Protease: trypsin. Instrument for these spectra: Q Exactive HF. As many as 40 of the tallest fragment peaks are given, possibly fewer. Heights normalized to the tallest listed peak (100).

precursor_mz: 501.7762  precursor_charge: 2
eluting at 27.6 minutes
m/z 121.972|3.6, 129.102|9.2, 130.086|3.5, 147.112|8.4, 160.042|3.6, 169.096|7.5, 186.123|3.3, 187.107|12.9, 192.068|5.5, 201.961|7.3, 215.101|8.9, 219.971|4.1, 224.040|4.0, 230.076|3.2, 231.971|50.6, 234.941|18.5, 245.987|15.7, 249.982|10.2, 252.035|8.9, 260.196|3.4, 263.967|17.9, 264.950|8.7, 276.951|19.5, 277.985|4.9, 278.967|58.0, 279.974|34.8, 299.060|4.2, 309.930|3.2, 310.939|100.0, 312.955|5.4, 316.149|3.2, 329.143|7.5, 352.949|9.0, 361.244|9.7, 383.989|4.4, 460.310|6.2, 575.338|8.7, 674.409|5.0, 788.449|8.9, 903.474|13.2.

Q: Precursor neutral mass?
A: Neutral mass = 2 × (m/z − 1.00728) = 1001.538 Da.

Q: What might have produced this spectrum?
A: VDNVDVTIK
Certainty: confident, 99%

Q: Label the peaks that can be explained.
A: 147.112 y1 +K, 260.196 y2 +I, 361.244 y3 +T, 460.310 y4 +V, 575.338 y5 +D, 674.409 y6 +V, 788.449 y7 +N, 903.474 y8 +D, 215.101 b2 +VD, 329.143 b3 +N, 129.102 y1-H2O, 130.086 y1-NH3, 187.107 a2

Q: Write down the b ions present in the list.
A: b2 and b3.

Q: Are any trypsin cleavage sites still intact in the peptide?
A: There are none.

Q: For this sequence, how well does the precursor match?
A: -1.5 ppm, based on a calculated m/z of 501.7769.

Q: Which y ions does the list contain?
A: y1, y2, y3, y4, y5, y6, y7 and y8.